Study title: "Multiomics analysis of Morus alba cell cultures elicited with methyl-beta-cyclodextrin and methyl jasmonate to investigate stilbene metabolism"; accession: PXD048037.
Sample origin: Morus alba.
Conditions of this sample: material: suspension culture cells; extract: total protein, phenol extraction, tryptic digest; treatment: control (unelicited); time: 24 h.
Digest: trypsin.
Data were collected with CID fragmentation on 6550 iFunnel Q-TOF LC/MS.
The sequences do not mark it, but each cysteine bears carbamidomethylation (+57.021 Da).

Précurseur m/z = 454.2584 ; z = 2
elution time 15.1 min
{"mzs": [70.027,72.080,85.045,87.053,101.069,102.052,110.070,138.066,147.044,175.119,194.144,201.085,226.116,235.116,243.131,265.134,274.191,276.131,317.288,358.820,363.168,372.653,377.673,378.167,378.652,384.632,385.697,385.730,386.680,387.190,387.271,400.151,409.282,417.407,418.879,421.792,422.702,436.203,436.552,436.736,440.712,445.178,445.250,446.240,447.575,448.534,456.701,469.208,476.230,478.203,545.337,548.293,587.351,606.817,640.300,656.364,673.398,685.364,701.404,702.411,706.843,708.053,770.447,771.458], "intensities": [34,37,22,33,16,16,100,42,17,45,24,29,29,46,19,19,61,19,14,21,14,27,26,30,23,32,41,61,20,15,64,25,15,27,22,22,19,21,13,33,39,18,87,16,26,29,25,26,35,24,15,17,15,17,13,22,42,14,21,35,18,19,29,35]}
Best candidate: HPQISAVR
Est. probability: 98%
Also possible: none close
PTMs: none
Chemical formula: C39H66N14O11
Calculated mass: 906.5035 Da
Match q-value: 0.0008
Protein match: dihydroneopterin aldolase (L484_016900, W9RVJ2)
Stretches of unproven order: I4-A6
Peak annotations: y1+ at 175.12, y2+ at 274.19, y5+ at 545.34, y6+ at 673.40, y7+ at 770.45, y7++ at 385.73, b2+ at 235.12, y6-NH3+ at 656.36, p-H2O++ at 445.25, imm V at 72.08, imm H at 110.07